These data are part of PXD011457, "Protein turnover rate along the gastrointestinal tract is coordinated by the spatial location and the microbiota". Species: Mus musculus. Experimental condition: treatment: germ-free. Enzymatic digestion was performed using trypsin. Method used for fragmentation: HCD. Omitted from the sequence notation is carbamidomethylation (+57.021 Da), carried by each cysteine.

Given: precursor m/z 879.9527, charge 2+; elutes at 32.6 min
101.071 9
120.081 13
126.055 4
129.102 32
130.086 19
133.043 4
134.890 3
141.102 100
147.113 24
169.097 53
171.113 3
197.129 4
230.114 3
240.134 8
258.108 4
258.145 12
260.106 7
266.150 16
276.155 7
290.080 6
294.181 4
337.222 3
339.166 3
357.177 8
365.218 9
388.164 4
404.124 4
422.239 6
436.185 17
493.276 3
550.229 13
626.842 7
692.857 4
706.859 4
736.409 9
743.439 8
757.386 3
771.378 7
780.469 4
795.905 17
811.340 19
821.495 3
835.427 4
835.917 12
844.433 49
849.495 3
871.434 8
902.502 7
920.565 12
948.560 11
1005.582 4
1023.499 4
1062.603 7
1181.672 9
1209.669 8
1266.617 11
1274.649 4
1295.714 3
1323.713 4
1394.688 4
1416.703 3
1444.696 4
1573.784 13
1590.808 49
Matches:
  APPVQSRIVGGFNCEK	almost certain
Elemental formula: C76H123N23O23S | Calculated mass: 1757.8883 Da | Precursor error: +1.5 ppm | Intensity explained: 86% | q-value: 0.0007 | Termini: one end was not made by the enzyme | Residues whose order the peaks leave open: S6-R7
Fragment annotation: a(2)+ 141.102, b(2)+ 169.097, y(14)+ 1590.808, y(15)++ 844.433, y(1)-H2O+ 129.102, y(1)+ 147.113, y(7)+ 811.340, y(1)-NH3+ 130.086, y(14)++ 795.905, y(3)+ 436.185, b(3)+ 266.150, y(4)+ 550.229, immonium F 120.081, y(14)-NH3+ 1573.784, y(2)-H2O+ 258.145, y(15)-NH3++ 835.917, a(9)+ 920.565, y(11)+ 1266.617, b(9)+ 948.560, b(7)+ 736.409, immonium Q 101.071, a(12)+ 1181.672, b(4)+ 365.218, b(12)+ 1209.669, precursor-NH3++ 871.434, y(2)+ 276.155, b(11)+ 1062.603, internal PPVQ 422.239, internal CE 290.080, internal NCE 404.124, y(15)-H2O++ 835.427, y(9)+ 1023.499, internal PV 197.129, immonium C(cam) 133.043, b(13)+ 1323.713, b(10)+ 1005.582, internal PPV 294.181, y(12)+ 1394.688, a(4)+ 337.222, a(8)+ 821.495, b(5)+ 493.276, a(13)+ 1295.714, b(8)+ 849.495